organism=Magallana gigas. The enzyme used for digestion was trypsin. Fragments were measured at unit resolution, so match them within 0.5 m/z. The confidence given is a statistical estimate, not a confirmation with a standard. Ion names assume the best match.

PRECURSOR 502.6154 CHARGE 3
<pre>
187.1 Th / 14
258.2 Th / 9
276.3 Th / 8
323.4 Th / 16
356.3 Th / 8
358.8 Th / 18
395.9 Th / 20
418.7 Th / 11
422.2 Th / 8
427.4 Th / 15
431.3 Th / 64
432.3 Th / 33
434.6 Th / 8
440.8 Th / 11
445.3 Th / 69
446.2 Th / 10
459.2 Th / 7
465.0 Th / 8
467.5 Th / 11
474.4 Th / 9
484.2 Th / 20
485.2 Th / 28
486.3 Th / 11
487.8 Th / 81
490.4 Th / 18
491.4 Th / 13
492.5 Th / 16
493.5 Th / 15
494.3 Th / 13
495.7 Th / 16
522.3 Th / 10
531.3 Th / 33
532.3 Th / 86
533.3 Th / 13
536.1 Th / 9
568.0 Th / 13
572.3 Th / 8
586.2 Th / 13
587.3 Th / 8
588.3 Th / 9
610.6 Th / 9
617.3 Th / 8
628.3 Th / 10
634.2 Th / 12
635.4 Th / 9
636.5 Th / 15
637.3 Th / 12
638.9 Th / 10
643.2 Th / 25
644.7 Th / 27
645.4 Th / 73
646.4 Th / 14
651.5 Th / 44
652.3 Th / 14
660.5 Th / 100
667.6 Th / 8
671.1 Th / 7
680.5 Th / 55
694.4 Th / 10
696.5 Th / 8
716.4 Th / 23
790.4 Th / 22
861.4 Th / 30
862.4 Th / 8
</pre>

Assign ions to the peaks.
445.3 y4, 532.3 y5 +S, 645.4 y6 +L, 323.4 y6 2+, 716.4 y7 +A, 358.8 y7 2+, 660.5 y13 2+, 187.1 b2 +SV, 572.3 b6, 790.4 b8 +AF, 395.9 b8 2+, 861.4 b9 +A, 431.3 b9 2+, 487.8 b10 2+ +L, 531.3 b11 2+ +S, 588.3 b12 2+ +N, 680.5 b14 2+ +LA, 651.5 y13-H2O 2+, 484.2 b5-NH3, 422.2 b9-H2O 2+, 522.3 b11-H2O 2+, 446.2 y4 iso1, 533.3 y5 iso1, 646.4 y6 iso1, 862.4 b9 iso1

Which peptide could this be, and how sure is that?
* SVVQSAAFALSNLAK (confident, 99%)

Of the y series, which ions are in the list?
y4, y5, y6, y7 and y13.

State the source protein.
Importin subunit alpha (CGI_10013833, K1Q8K2), residues 218 to 232; it is shared, with other genes numbering 6.

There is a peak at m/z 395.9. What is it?
The peak at m/z 395.9 comes from b8 2+, that is, the first 8 residues (SVVQSAAF), charge 2+.